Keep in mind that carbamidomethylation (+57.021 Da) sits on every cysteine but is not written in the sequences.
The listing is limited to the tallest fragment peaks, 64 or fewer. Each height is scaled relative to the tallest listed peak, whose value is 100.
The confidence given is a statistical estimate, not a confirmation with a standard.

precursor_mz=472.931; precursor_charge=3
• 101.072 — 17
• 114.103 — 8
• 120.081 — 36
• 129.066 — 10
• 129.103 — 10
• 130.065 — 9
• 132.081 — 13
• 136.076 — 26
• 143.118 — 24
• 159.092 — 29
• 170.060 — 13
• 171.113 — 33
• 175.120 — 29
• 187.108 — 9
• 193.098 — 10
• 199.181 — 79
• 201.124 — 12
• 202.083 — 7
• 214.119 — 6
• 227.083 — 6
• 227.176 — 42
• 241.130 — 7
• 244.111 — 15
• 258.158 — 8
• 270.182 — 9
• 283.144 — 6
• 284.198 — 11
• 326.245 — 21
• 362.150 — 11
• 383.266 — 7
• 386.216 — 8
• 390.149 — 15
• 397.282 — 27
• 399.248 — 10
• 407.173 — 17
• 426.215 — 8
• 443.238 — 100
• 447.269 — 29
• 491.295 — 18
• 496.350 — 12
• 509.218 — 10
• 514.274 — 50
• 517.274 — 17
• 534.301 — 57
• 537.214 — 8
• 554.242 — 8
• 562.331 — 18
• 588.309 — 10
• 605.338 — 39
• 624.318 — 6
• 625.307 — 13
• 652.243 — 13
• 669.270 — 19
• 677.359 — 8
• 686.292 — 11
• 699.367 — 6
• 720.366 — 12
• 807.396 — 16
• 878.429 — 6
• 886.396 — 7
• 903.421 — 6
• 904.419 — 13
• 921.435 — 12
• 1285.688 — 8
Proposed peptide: LIVAVNSDASTK[Carbamyl]R
How sure: 0.90
PTMs: carbamylation on K12
Molecular formula: C59H105N19O21
Calculated mass: 1415.7732 Da
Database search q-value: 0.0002
Order taken from the database: T11-K12
Interpreted peaks: 175.120 = y1, 447.269 = y3, 534.301 = y4, 605.338 = y5, 720.366 = y6, 807.396 = y7, 921.435 = y8, 227.176 = b2, 326.245 = b3, 397.282 = b4, 496.350 = b5, 517.274 = y4-17, 588.309 = y5-17, 904.419 = y8-17, 1285.688 = y12-18, 199.181 = a2, 270.182 = internal VAV, 284.198 = internal IVA, 383.266 = internal IVAV

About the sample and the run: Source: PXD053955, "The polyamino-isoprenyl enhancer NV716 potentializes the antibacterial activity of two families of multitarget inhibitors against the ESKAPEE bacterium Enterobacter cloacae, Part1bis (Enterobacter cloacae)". The sample is from Enterobacter cloacae. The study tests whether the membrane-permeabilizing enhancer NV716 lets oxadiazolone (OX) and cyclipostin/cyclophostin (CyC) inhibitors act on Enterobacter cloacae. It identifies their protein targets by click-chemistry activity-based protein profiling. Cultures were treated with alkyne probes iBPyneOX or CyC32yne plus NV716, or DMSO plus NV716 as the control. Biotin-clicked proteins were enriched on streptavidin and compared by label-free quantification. Sample conditions: strain: ATCC 23355; material: cell lysate; extract: streptavidin enrichment of click-labelled proteins. Protein cleavage by trypsin. Recorded on Q Exactive Plus. Multiply charged fragments may be listed at their singly charged m/z, since the data were charge-deconvoluted.